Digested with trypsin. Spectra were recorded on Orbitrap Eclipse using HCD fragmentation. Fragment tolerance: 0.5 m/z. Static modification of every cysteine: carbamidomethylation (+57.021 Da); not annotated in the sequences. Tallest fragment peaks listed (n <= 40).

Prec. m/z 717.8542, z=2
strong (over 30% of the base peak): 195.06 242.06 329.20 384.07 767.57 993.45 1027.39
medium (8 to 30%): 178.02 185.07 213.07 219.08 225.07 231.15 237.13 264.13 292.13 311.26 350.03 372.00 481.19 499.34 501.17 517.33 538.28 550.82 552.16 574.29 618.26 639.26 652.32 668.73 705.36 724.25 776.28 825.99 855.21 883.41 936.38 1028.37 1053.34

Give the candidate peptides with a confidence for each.
  LQSLGCASTSTPGR (confidence 0.99)

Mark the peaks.
225.07  b(2)-NH3
242.06  b(2)
311.26  b(3)-H2O or y(3)-H2O
329.20  y(3) or b(3)
481.19  b(5)-H2O
499.34  b(5)
517.33  y(5)
618.26  y(6)
705.36  y(7)
776.28  y(8)
936.38  y(9)
993.45  y(10)

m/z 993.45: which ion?
Identity of m/z 993.45: y(10) - the last 10 residues (GCASTSTPGR), charge 1+.